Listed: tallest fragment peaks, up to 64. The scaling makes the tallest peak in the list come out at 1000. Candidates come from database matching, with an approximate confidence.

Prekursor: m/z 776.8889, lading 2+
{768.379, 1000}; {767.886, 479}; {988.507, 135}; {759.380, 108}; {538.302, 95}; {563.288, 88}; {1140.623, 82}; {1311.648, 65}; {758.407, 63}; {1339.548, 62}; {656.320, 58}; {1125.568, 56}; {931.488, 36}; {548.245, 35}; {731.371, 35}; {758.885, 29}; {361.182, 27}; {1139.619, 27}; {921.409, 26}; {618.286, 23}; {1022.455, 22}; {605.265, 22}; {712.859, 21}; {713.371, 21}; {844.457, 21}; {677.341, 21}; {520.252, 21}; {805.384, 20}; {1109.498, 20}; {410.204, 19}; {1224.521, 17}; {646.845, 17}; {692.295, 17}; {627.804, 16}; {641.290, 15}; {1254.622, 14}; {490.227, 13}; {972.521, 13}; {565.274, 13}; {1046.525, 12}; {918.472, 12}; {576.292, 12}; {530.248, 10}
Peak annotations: [(361.182, "y3 +GER"), (490.227, "y4 +E"), (618.286, "y5 +Q"), (731.371, "y6 +L"), (844.457, "y7 +L"), (931.488, "y8 +S"), (988.507, "y9 +G"), (1125.568, "y10 +H"), (563.288, "y10^2"), (1254.622, "y11 +E"), (627.804, "y11^2"), (656.320, "y12^2 +G"), (712.859, "y13^2 +L"), (565.274, "b5"), (410.204, "b4-H2O"), (548.245, "b5-NH3"), (605.265, "b6-NH3"), (692.295, "b7-NH3"), (805.384, "b8-NH3"), (918.472, "b9-NH3"), (1046.525, "b10-NH3"), (767.886, "parent-H2O^2"), (768.379, "parent-NH3^2")]
Possible peptides:
- QLGEHGSLLQEGER (99%)
Modifications: none
Elemental formula: C64H105N21O24
Precursor error: -0.6 ppm
Intensity explained: 74%
Protein match: Chaperone protein HscA homolog (hscA, Q1D2G2)
Organism: Myxococcus xanthus
Neutral mass: 1551.763 Da
Order not fixed by the main ion series: G12-R14

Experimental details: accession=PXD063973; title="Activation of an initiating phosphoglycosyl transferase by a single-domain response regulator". Organism of origin: Myxococcus xanthus DK 1622. The sample: strain: DK1622 background; material: cells. Protein cleavage by trypsin. Acquisition: HCD on Orbitrap Exploris 480.